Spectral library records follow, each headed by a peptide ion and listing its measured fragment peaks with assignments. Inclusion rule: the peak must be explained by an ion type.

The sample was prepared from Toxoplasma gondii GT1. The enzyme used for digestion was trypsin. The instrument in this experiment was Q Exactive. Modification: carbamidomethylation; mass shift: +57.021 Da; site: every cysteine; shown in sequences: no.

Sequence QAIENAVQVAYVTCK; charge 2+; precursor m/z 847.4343
m/z 129.102 I 27 y1-H2O
m/z 130.086 I 9 y1-NH3
m/z 136.076 I 20 imm. Y
m/z 147.113 I 11 y1
m/z 172.108 I 33 a2
m/z 182.092 I 26 b2-H2O
m/z 183.077 I 10 b2-NH3
m/z 200.103 I 63 b2
m/z 200.138 I 7 int. VQ-CO
m/z 226.082 I 8 int. EN-H2O
m/z 228.134 I 10 int. VQ
m/z 243.134 I 16 int. IE
m/z 244.093 I 14 int. EN
m/z 262.085 I 13 int. TC
m/z 285.155 I 7 int. NAV
m/z 295.175 I 14 b3-H2O
m/z 296.160 I 31 b3-NH3
m/z 299.173 I 11 int. AVQ
m/z 307.144 I 40 y2
m/z 313.187 I 53 b3
m/z 315.130 I 13 int. ENA
m/z 357.179 I 14 int. IEN
m/z 408.191 I 95 y3
m/z 424.218 I 16 b4-H2O
m/z 425.206 I 8 b4-NH3
m/z 428.214 I 12 int. AIEN
m/z 442.229 I 11 b4
m/z 507.261 I 52 y4
m/z 538.262 I 9 b5-H2O
m/z 539.247 I 21 b5-NH3
m/z 609.303 I 15 b6-H2O
m/z 610.284 I 100 b6-NH3
m/z 627.314 I 8 b6
m/z 670.323 I 63 y5
m/z 708.371 I 11 b7-H2O
m/z 709.356 I 20 b7-NH3
m/z 741.362 I 81 y6
m/z 836.430 I 13 b8-H2O
m/z 838.426 I 53 precursor-H2O++
m/z 840.430 I 50 y7
m/z 950.479 I 14 y8-H2O
m/z 951.462 I 45 y8-NH3
m/z 968.488 I 85 y8
m/z 1006.535 I 14 b10-H2O
m/z 1007.515 I 7 b10-NH3
m/z 1067.556 I 73 y9
m/z 1138.594 I 41 y10
m/z 1169.604 I 13 b11-H2O
m/z 1252.642 I 44 y11
m/z 1268.655 I 8 b12-H2O
m/z 1364.657 I 9 y12-NH3
m/z 1381.676 I 53 y12
m/z 1494.752 I 23 y13
Assignment confidence: confident, 99%

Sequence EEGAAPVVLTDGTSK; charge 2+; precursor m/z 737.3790
m/z 102.055 I 5 a1
m/z 129.102 I 63 y1-H2O
m/z 130.086 I 5 y1-NH3
m/z 147.113 I 8 y1
m/z 200.103 I 5 int. GAA
m/z 231.098 I 9 a2
m/z 241.082 I 12 b2-H2O
m/z 258.108 I 7 int. EGA
m/z 259.093 I 7 b2
m/z 296.197 I 11 int. PVV
m/z 298.104 I 25 b3-H2O
m/z 316.114 I 6 b3
m/z 329.145 I 6 int. EGAA
m/z 369.139 I 32 b4-H2O
m/z 387.151 I 7 b4
m/z 392.215 I 12 y4
m/z 430.193 I 6 a5
m/z 440.175 I 10 b5-H2O
m/z 458.189 I 5 b5
m/z 507.244 I 7 y5
m/z 508.785 I 14 y10++
m/z 608.287 I 20 y6
m/z 625.355 I 6 int. PVVLTD
m/z 721.373 I 23 y7
m/z 728.376 I 6 precursor-H2O++
m/z 728.871 I 8 precursor-H2O++ isotope
m/z 820.441 I 26 y8
m/z 919.509 I 8 y9
m/z 998.552 I 8 y10-H2O
m/z 1016.562 I 100 y10
m/z 1087.601 I 20 y11
m/z 1215.659 I 13 y13
Assignment confidence: confident, 99%

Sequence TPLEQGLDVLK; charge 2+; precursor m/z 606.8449
m/z 84.045 I 14 imm. E-H2O
m/z 84.081 I 29 imm. K-NH3
m/z 86.097 I 100 imm. L/I
m/z 101.071 I 14 imm. Q
m/z 102.055 I 16 imm. E
m/z 129.102 I 33 y1-H2O
m/z 130.086 I 13 y1-NH3
m/z 147.112 I 21 y1
m/z 171.112 I 22 a2
m/z 199.107 I 15 b2
m/z 260.196 I 11 y2
m/z 294.180 I 4 b3-H2O
m/z 312.191 I 10 b3
m/z 340.185 I 8 int. PLE
m/z 359.263 I 9 y3
m/z 385.206 I 4 int. GLDV
m/z 441.232 I 10 b4
m/z 474.292 I 5 y4
m/z 556.319 I 18 y10++
m/z 597.836 I 4 precursor-H2O++
m/z 644.397 I 16 y6
m/z 754.444 I 4 y7-H2O
m/z 755.422 I 14 y7-NH3
m/z 772.453 I 7 y7
m/z 854.422 I 7 b8
m/z 883.483 I 9 y8-H2O
m/z 901.502 I 27 y8
m/z 953.485 I 4 b9
m/z 1014.576 I 18 y9
Assignment confidence: confident, 99%

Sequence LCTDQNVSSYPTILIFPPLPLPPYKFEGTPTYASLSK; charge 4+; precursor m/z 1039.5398
m/z 294.179 I 10 int. PTI-H2O
m/z 308.196 I 15 int. PPL
m/z 312.190 I 6 int. PTI
m/z 342.177 I 6 int. QNV
m/z 347.226 I 3 y3
m/z 405.247 I 3 int. PPLP
m/z 425.273 I 9 int. PTIL
m/z 434.259 I 6 y4
m/z 455.266 I 6 int. IFPP
m/z 490.197 I 3 b4
m/z 505.296 I 3 y5
m/z 518.331 I 21 int. PPLPL
m/z 538.357 I 4 int. PTILI
m/z 618.249 I 4 b5
m/z 668.356 I 4 y6
m/z 715.266 I 3 b6-NH3
m/z 732.312 I 5 b6
m/z 768.413 I 19 y21+++
m/z 814.340 I 7 b7-NH3
m/z 817.439 I 4 y22+++
m/z 831.362 I 24 b7
m/z 866.460 I 16 y8
m/z 893.453 I 30 y16++
m/z 987.413 I 7 b9-H2O
m/z 998.517 I 16 y18++
m/z 1024.526 I 7 y10
m/z 1103.583 I 11 y20++
m/z 1143.116 I 5 y21-H2O++
m/z 1143.602 I 9 y21-NH3++
m/z 1150.479 I 10 b10-H2O
m/z 1151.465 I 10 b10-NH3
m/z 1152.125 I 100 y21++
m/z 1168.489 I 24 b10
m/z 1217.147 I 5 y22-NH3++
m/z 1225.661 I 29 y22++
m/z 1282.197 I 6 y23++
m/z 1300.636 I 7 y12
m/z 1338.727 I 5 y24++
m/z 1348.571 I 13 b12-H2O
m/z 1366.609 I 6 b12
m/z 1479.668 I 5 b13
m/z 1785.907 I 15 y16
m/z 1996.034 I 6 y18
m/z 1997.038 I 8 y18 isotope
Assignment confidence: confident, 99%

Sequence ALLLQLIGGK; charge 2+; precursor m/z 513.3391
m/z 84.045 I 4 imm. Q-NH3
m/z 84.081 I 4 imm. K-NH3
m/z 86.097 I 100 imm. L/I
m/z 101.071 I 9 imm. Q
m/z 129.102 I 8 y1-H2O
m/z 130.086 I 1 y1-NH3
m/z 147.112 I 4 y1
m/z 157.133 I 69 a2
m/z 185.128 I 53 b2
m/z 199.180 I 23 int. LL-CO
m/z 204.134 I 5 y2
m/z 214.155 I 3 int. LQ-CO
m/z 227.174 I 12 int. LL
m/z 228.133 I 5 int. IGG
m/z 242.149 I 13 int. LQ
m/z 243.147 I 2 y3-H2O
m/z 261.155 I 26 y3
m/z 298.212 I 18 b3
m/z 340.256 I 1 int. LLL
m/z 341.217 I 1 int. LIGG
m/z 355.233 I 22 int. LLQ
m/z 374.238 I 22 y4
m/z 411.293 I 1 b4
m/z 412.254 I 2 int. QLIG
m/z 468.317 I 10 int. LLLQ
m/z 487.322 I 17 y5
m/z 539.354 I 2 b5
m/z 598.355 I 18 y6-NH3
m/z 615.381 I 33 y6
m/z 728.464 I 49 y7
m/z 841.546 I 34 y8
m/z 954.634 I 1 y9
Assignment confidence: confident, 99%